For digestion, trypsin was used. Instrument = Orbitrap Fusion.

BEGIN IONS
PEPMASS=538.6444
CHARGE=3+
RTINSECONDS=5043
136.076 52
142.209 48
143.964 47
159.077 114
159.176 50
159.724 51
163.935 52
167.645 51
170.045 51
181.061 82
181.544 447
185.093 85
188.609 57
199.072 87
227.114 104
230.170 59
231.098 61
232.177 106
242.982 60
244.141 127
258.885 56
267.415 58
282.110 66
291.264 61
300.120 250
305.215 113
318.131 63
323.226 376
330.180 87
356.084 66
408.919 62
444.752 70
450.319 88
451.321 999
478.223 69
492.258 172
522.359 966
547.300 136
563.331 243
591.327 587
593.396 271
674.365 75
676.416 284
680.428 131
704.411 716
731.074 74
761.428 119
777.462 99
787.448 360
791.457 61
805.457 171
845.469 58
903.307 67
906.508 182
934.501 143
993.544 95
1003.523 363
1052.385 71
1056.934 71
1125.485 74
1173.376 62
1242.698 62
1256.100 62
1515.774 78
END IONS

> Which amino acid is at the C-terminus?
Lysine (K).

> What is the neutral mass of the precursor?
Computed: 1612.911 Da. Method: (m/z − 1.00728) × 3.

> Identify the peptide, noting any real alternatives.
{"SRFTVLTESAAK[+304.2071]": "99%"}

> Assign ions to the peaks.
y1 (451.321); y2 (522.359); y3 (593.396); y4 (680.428); b2 (244.141); b4 (492.258); b5 (591.327); b6 (704.411); b7 (805.457); b8 (934.501); y5-H2O (791.457); b2-NH3 (227.114); b7-H2O (787.448); b9-H2O (1003.523); a5 (563.331); a6 (676.416); a7 (777.462); a8 (906.508); int(SA) (159.077); int(TE) (231.098); int(TES-H2O) (300.120); int(TES) (318.131); whole tag (305.215)

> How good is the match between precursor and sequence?
Expected m/z 538.6442; deviation +0.3 ppm.

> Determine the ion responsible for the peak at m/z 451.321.
Ion y1 is the peak at m/z 451.321: the last residue (K), charge 1+.

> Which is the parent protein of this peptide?
Neurofilament light polypeptide (Nefl, P08551), residues 283 to 294.